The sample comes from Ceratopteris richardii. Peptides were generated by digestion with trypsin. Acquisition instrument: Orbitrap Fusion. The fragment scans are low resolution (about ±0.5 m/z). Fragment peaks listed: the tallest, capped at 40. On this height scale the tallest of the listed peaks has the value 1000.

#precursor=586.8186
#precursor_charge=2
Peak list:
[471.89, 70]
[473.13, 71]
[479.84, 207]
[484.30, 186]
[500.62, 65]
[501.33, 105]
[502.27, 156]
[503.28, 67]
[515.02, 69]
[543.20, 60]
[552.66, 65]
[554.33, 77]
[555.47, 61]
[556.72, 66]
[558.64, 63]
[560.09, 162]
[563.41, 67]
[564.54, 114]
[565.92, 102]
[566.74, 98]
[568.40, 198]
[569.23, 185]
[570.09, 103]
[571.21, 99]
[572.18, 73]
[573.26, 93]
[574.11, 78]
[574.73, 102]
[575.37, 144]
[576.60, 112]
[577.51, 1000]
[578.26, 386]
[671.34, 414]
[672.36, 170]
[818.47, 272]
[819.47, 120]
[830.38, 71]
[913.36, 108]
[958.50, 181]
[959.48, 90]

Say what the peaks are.
484.30 = b5-H2O; 502.27 = b5; 503.28 = b5 13C; 577.51 = precursor-H2O^2; 671.34 = y6; 672.36 = y6 13C; 818.47 = y7; 819.47 = y7 13C; 913.36 = b9

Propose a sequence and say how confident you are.
GPSLFPQADLK
Certainty: 99%
Other possibilities: none close

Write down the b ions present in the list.
b5 and b9.